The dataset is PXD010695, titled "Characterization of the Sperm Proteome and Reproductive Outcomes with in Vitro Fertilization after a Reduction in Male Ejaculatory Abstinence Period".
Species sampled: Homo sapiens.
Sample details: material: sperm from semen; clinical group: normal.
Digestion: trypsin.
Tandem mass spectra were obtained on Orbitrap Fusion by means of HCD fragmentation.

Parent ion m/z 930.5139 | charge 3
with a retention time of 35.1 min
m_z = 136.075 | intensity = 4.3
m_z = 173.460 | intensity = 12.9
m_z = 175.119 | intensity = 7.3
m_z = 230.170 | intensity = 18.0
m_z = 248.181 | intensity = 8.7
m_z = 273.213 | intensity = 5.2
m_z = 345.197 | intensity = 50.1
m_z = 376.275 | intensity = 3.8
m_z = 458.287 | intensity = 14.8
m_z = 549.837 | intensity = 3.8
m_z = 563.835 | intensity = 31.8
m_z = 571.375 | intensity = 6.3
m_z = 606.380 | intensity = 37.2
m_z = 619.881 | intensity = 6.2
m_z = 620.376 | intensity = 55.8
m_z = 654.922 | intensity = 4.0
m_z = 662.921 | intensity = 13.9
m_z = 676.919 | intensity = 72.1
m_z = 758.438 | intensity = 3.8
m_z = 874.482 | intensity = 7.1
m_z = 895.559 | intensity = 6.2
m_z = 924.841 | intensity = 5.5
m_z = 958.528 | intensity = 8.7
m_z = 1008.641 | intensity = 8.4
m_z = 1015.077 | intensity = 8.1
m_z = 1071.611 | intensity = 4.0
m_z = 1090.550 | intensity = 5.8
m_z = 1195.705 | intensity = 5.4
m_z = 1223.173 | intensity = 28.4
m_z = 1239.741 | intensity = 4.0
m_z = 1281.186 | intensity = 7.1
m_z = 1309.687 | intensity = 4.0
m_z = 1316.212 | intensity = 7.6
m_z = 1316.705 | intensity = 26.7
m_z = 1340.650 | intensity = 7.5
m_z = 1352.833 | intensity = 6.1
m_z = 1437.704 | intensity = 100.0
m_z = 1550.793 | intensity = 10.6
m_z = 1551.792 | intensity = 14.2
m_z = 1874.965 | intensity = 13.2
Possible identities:
1. [TMT6plex]-N[Deamidated]GGVK[TMT6plex]PNIIPSYSELIYYFR (99%)
PTMs: a TMT 6/10/11-plex tag on the N-terminus, deamidation on N1 and a TMT 6/10/11-plex tag on K5
Formula: C126[13C]8H203N27[15N]2O35
Calculated mass: 2788.5205 Da
Precursor error: -0.2 ppm
Explained intensity: 75%
Bonds covered: 11 of 19
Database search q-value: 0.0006
From protein: Xaa-Arg dipeptidase (PM20D2, Q8IYS1)
Location: 257-276
Order taken from the database: G2-K5, P6-N7, S11-Y12, S13-E14, Y17-F19
Ion assignments: {"immonium Y": 136.075, "y1+": 175.119, "cleaved tag": 230.170, "b1+": 345.197, "b5++": 458.287, "b7++": 563.835, "internal GGVK[TMT6plex]": 571.375, "b8++": 620.376, "b9++": 676.919, "y6+": 874.482, "prec-NH3+++": 924.841, "b14++": 958.528, "b15++": 1015.077, "b16++": 1071.611, "y8+": 1090.550, "y19++": 1223.173, "b8+": 1239.741, "y10+": 1340.650, "b9+": 1352.833, "y11+": 1437.704, "y12+": 1550.793, "y12+ M+1": 1551.792, "y15+": 1874.965}